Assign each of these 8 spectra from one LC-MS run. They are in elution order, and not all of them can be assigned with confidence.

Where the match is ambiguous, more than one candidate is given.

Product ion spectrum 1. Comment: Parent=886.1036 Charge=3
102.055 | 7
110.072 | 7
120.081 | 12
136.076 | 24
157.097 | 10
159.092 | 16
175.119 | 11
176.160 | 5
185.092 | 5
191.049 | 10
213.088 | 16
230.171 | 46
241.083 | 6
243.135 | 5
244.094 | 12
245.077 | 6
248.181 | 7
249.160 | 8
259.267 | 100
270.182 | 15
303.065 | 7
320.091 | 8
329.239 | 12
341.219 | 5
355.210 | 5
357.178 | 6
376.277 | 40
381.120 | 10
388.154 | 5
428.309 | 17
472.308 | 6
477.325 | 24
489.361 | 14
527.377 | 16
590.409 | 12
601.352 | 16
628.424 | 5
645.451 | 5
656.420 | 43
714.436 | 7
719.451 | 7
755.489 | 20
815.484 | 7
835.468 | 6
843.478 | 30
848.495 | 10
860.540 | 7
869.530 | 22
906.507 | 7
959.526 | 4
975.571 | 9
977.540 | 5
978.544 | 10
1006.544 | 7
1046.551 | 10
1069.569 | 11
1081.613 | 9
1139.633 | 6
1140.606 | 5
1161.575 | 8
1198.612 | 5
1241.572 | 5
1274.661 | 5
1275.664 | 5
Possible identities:
1. K(+229.16)NELEYFESM(+15.99)YEEEITK(+229.16) - confident, 98%
Elemental formula: C113[13C]8H184N22[15N]2O40S
Theoretical neutral mass: 2655.3031 Da
Cleavages seen: 12 of 16
Protein's organism: Bacillus subtilis
Residues the ladder does not order: K1-N2, F7-M10
Peak assignments: 376.28 [y1]; 477.33 [y2]; 590.41 [y3]; 719.45 [y4]; 848.50 [y5]; 977.54 [y6]; 1140.61 [y7]; 472.31 [b2]; 601.35 [b3]; 714.44 [b4]; 843.48 [b5]; 1006.54 [b6]; 959.53 [y6-H2O]; 815.48 [a5]; 978.54 [a6]; 357.18 [internal-NEL]; 102.06 [Imm-E]; 120.08 [Imm-F]; 136.08 [Imm-Y]; 230.17 [intact tag]

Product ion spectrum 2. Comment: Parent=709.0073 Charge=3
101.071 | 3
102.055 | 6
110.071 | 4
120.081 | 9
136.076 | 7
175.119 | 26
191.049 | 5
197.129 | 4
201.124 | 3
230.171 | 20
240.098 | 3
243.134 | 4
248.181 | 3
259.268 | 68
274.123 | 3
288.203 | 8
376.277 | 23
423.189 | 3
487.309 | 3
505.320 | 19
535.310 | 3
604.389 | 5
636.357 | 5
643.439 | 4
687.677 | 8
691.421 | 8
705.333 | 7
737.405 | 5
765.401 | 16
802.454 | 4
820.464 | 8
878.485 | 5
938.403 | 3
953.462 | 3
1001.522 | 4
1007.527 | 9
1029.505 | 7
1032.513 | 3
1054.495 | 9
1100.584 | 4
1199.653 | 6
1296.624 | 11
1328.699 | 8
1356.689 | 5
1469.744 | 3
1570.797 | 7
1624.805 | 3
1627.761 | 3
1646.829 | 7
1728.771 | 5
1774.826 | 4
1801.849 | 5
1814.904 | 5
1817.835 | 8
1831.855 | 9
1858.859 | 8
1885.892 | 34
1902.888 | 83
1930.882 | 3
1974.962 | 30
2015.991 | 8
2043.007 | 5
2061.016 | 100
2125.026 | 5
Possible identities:
1. (+229.16)-GFTTELEVVEGM(+15.99)QFDR with a sodium ion in place of a proton (+21.982 Da) (unlocalised) - possible, 40%
Peak assignments: 175.12 [y1]; 535.31 [b3]; 636.36 [b4]; 765.40 [b5]; 878.49 [b6]; 1029.51 [b7]; 1356.69 [b10]; 705.33 [y6-CH4SO]; 1032.51 [y9-CH4SO]; 1296.62 [y11-CH4SO]; 1627.76 [y14-CH4SO]; 1774.83 [y15-CH4SO]; 1624.81 [b13-CH4SO]; 737.41 [a5]; 1328.70 [a10]; 687.68 [precursor-CH4SO(3+)]; 2125.03 [precursor]; 101.07 [Imm-Q]; 102.06 [Imm-E]; 120.08 [Imm-F]; 230.17 [intact tag]

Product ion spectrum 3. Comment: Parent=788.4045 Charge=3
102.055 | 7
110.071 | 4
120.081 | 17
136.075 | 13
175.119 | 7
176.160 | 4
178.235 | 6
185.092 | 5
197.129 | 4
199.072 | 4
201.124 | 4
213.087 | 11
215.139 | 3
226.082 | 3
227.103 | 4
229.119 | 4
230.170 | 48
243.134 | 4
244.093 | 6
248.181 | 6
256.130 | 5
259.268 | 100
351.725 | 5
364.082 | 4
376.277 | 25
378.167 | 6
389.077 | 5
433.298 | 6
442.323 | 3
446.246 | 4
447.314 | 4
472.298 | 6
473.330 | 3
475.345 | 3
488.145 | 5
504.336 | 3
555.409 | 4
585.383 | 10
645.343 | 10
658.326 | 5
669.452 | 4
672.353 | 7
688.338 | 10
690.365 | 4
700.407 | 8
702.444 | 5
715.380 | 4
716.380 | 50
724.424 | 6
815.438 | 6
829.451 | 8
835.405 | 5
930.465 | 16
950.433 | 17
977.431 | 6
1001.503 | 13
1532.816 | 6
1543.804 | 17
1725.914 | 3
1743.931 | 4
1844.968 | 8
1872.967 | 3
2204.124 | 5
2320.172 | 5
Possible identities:
1. (+229.16)-SEPDGIK(+229.16)EN(+0.98)NLSELPDF - likely, 65%
2. (+229.16)-SEPDGIK(+229.16)ENN(+0.98)LSELPDF - unlikely, 10%
Peak assignments (best match): 378.17 [y3]; 446.25 [b2]; 658.33 [b4]; 715.38 [b9(2+)]; 1543.80 [b10]; 1743.93 [b12]; 1872.97 [b13]; 1725.91 [b12-H2O]; 1844.97 [a13]; 102.06 [Imm-E]; 120.08 [Imm-F]; 230.17 [intact tag]

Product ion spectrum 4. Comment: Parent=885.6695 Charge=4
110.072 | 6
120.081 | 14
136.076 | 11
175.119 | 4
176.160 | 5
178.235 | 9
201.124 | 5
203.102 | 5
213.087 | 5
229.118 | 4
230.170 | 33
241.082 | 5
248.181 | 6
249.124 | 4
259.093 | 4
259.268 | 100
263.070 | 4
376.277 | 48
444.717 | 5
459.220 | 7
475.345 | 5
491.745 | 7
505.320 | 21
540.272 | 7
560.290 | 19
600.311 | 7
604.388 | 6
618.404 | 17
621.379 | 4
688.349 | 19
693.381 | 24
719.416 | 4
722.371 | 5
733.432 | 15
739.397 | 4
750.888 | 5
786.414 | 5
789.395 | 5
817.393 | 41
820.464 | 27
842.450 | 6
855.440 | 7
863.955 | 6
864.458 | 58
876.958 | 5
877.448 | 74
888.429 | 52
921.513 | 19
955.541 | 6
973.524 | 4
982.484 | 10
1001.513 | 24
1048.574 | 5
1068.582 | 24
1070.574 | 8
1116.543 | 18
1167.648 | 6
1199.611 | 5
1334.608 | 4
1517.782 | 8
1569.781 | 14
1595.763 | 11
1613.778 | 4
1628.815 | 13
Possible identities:
1. (+229.16)-AGSDQEAIDM(+15.99)AN(+0.98)DTEYGLSSAVFTSN(+0.98)LEK(+229.16) - likely, 65%
2. (+229.16)-AGSDQEAIDM(+15.99)ANDTEYGLSSAVFTSN(+0.98)LEK(+229.16) isolated at M+1 - unlikely, 15%
Peak assignments (best match): 376.28 [y1]; 505.32 [y2]; 618.40 [y3]; 733.43 [y4]; 820.46 [y5]; 921.51 [y6]; 1068.58 [y7]; 1167.65 [y8]; 560.29 [b4]; 688.35 [b5]; 817.39 [b6]; 888.43 [b7]; 1001.51 [b8]; 1116.54 [b9]; 1334.61 [b11]; 864.46 [y14-H2O(2+)]; 789.40 [a6]; 973.52 [a8]; 201.12 [internal-LS]; 229.12 [internal-ID]; 249.12 [internal-FT]; 263.07 [internal-DM(+15.99)]; 120.08 [Imm-F]; 136.08 [Imm-Y]; 230.17 [intact tag]

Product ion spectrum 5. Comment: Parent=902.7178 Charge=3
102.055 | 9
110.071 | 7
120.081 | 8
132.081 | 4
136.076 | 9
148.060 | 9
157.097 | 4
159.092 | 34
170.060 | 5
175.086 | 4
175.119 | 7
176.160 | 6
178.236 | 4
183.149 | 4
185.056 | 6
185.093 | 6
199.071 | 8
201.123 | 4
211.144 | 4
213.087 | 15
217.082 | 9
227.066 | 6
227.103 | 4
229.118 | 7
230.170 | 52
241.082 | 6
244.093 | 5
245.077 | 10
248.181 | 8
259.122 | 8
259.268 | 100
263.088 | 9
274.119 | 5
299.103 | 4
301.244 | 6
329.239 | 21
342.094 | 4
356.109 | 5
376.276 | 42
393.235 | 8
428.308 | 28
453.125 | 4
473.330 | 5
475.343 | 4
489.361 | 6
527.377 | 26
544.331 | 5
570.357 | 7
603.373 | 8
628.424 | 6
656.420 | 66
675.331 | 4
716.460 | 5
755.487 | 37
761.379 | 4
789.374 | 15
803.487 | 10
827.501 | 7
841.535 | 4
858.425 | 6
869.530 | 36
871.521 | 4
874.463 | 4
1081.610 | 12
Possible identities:
1. (+229.16)-VVVEVNPDWEEDDEEDWEDE - probable, 90%
Elemental formula: C114[13C]4H165N24[15N]O48
Theoretical neutral mass: 2705.1343 Da
Cleavages seen: 9 of 19
Protein's organism: Bacillus subtilis
Residues the ladder does not order: P7-D8, W9-E18
Peak assignments: 148.06 [y1]; 263.09 [y2]; 329.24 [b1]; 428.31 [b2]; 527.38 [b3]; 656.42 [b4]; 755.49 [b5]; 869.53 [b6]; 1081.61 [b8]; 245.08 [y2-H2O]; 301.24 [a1]; 628.42 [a4]; 841.54 [a6]; 102.06 [Imm-E]; 159.09 [Imm-W]; 230.17 [intact tag]

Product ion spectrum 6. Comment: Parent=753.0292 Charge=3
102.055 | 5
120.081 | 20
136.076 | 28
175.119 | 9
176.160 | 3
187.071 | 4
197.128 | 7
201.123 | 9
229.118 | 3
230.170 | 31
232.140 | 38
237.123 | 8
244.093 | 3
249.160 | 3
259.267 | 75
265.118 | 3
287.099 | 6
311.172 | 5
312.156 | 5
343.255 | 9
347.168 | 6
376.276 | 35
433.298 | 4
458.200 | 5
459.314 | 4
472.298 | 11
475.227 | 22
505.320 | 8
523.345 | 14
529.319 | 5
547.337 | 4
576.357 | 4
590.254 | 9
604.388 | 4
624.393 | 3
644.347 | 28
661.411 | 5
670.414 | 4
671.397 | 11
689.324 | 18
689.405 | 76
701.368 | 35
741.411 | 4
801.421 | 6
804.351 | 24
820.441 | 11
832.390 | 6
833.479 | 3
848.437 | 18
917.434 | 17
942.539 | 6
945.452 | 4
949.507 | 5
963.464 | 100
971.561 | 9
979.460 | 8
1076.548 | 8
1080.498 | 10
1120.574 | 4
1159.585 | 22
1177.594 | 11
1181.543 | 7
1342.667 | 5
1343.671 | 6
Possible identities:
1. (+229.16)-LEGDGFDITYLDVDQN(+0.98)GR - confident, 99%
Elemental formula: C95[13C]4H150N23[15N]O36
Theoretical neutral mass: 2256.0749 Da
Cleavages seen: 17 of 17
Protein's organism: Bacillus subtilis
Residues the ladder does not order: none
Peak assignments: 175.12 [y1]; 232.14 [y2]; 347.17 [y3]; 475.23 [y4]; 590.25 [y5]; 689.32 [y6]; 804.35 [y7]; 917.43 [y8]; 1080.50 [y9]; 1181.54 [y10]; 343.26 [b1]; 472.30 [b2]; 529.32 [b3]; 644.35 [b4]; 701.37 [b5]; 848.44 [b6]; 963.46 [b7]; 1076.55 [b8]; 1177.59 [b9]; 458.20 [y4-NH3]; 945.45 [b7-H2O]; 1159.59 [b9-H2O]; 820.44 [a6]; 187.07 [internal-EG]; 201.12 [internal-DI-CO]; 229.12 [internal-DI]; 237.12 [internal-TY-CO]; 244.09 [internal-DQ]; 265.12 [internal-TY]; 102.06 [Imm-E]; 120.08 [Imm-F]; 136.08 [Imm-Y]; 230.17 [intact tag]

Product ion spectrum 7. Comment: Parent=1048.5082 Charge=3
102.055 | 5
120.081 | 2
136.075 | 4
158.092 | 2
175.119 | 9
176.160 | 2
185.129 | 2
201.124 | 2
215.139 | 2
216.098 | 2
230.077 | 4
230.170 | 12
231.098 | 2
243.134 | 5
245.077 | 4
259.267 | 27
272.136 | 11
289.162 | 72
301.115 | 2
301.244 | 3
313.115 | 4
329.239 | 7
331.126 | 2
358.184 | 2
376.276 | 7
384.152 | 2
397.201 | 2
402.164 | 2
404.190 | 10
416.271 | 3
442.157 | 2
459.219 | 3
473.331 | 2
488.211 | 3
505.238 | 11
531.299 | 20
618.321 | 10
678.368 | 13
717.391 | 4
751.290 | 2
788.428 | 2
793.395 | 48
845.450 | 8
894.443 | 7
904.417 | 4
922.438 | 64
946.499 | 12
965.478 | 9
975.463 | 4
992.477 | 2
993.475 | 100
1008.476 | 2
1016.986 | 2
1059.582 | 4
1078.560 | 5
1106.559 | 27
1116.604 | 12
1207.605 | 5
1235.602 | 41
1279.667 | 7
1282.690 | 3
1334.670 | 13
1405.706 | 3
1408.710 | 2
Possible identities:
1. (+229.16)-VSDFDEALEVAN(+0.98)NTEYGLTGAVITN(+0.98)NR - possible, 45%
2. (+229.16)-VSDFDEALEVANN(+0.98)TEYGLTGAVITN(+0.98)NR - possible, 40%
3. (+229.16)-VSDFDEALEVANNTEYGLTGAVITN(+0.98)NR isolated at M+1 - unlikely, 10%
Protein's organism: Bacillus subtilis
Peak assignments (best match): 175.12 [y1]; 289.16 [y2]; 404.19 [y3]; 505.24 [y4]; 618.32 [y5]; 717.39 [y6]; 788.43 [y7]; 845.45 [y8]; 946.50 [y9]; 1059.58 [y10]; 1116.60 [y11]; 1279.67 [y12]; 1408.71 [y13]; 329.24 [b1]; 416.27 [b2]; 531.30 [b3]; 678.37 [b4]; 793.40 [b5]; 922.44 [b6]; 993.48 [b7]; 1106.56 [b8]; 1235.60 [b9]; 1334.67 [b10]; 1405.71 [b11]; 158.09 [y1-NH3]; 272.14 [y2-NH3]; 488.21 [y4-NH3]; 975.46 [b7-H2O]; 301.24 [a1]; 894.44 [a6]; 965.48 [a7]; 1078.56 [a8]; 1207.61 [a9]; 185.13 [internal-AL]; 215.14 [internal-LT]; 216.10 [internal-NT]; 230.08 [internal-N(+0.98)N]; 231.10 [internal-TE]; 243.13 [internal-LE]; 245.08 [internal-DE]; 301.12 [internal-AN(+0.98)N]; 313.12 [internal-N(+0.98)NT-H2O]; 331.13 [internal-N(+0.98)NT]; 402.16 [internal-AN(+0.98)NT]; 102.06 [Imm-E]; 120.08 [Imm-F]; 136.08 [Imm-Y]; 230.17 [intact tag]

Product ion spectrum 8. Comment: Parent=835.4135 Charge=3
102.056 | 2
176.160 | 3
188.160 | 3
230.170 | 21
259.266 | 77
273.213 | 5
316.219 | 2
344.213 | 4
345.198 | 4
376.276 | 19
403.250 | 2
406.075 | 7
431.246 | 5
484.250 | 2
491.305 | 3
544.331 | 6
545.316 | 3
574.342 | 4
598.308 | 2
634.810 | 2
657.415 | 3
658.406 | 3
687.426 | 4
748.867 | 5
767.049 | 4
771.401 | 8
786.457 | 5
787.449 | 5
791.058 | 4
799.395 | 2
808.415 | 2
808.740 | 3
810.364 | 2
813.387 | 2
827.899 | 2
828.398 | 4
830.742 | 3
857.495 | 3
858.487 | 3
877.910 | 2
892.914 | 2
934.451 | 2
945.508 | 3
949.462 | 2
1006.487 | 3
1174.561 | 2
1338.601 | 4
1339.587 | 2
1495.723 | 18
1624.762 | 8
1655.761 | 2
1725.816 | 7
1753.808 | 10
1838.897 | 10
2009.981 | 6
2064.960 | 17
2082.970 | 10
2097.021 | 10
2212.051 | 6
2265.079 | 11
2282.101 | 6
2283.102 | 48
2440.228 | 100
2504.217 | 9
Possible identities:
1. (+229.16)-NSLIEAVC(+57.02)ELDEELM(+15.99)DK(+229.16) with a sodium ion in place of a proton (+21.982 Da); the site is not settled - probable, 90%
Protein's organism: Bacillus subtilis
Peak assignments: 376.28 [y1]; 491.31 [y2]; 344.21 [b1]; 431.25 [b2]; 544.33 [b3]; 657.42 [b4]; 786.46 [b5]; 857.50 [b6]; 1495.72 [b11]; 1624.76 [b12]; 1753.81 [b13]; 574.34 [y3-CH4SO]; 687.43 [y4-CH4SO]; 945.51 [y6-CH4SO]; 2097.02 [y16-CH4SO]; 2064.96 [b16-CH4SO]; 316.22 [a1]; 403.25 [a2]; 1725.82 [a13]; 2504.22 [precursor]; 102.06 [Imm-E]; 230.17 [intact tag]

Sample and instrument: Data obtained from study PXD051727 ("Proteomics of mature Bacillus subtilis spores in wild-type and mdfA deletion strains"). Species: Bacillus subtilis PY79. The digest was prepared with trypsin. The peptides were measured on Orbitrap Fusion.